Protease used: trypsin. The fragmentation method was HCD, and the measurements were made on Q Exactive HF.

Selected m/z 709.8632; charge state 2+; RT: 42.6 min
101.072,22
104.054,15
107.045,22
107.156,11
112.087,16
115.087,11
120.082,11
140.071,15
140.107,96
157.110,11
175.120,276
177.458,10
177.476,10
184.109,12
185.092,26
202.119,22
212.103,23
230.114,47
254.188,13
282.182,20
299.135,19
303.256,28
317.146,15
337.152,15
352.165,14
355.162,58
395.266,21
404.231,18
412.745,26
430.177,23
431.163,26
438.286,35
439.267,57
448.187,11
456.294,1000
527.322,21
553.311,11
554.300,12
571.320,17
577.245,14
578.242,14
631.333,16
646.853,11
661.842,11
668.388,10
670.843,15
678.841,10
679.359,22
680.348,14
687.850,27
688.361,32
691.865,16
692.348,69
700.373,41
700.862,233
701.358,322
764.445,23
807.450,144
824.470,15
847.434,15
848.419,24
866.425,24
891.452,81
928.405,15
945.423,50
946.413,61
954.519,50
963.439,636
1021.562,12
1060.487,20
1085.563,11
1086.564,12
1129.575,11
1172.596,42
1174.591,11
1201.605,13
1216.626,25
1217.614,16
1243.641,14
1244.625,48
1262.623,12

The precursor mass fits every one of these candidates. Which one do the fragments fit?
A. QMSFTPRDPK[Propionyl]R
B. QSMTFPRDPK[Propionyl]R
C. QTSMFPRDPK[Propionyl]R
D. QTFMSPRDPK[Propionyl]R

Chosen: C (QTSMFPRDPK[Propionyl]R).

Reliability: fairly high
Peaks accounted for:
y1: 175.120
y3: 456.294
y4: 571.320
y6: 824.470
y6²⁺: 412.745
b2: 230.114
b3: 317.146
b4: 448.187
b7: 848.419
b8: 963.439
b9: 1060.487
b10: 1244.625
y1-H2O: 157.110
y3-H2O: 438.286
y3-NH3: 439.267
y4-H2O: 553.311
y4-NH3: 554.300
y6-NH3: 807.450
y6-NH3²⁺: 404.231
y7-NH3: 954.519
y8-NH3: 1085.563
y9-NH3: 1172.596
b2-H2O: 212.103
b3-H2O: 299.135
b4-H2O: 430.177
b4-NH3: 431.163
b5-H2O: 577.245
b8-H2O: 945.423
b8-NH3: 946.413
a1: 101.072
a2: 202.119
a10: 1216.626
precursor-H2O²⁺: 700.862
precursor-NH3²⁺: 701.358
internal-PK[Propionyl]-CO: 254.188
internal-PK[Propionyl]: 282.182
Imm-M: 104.054
Imm-R-NH3: 112.087
Imm-F: 120.082
y8-NH3 isotope: 1086.564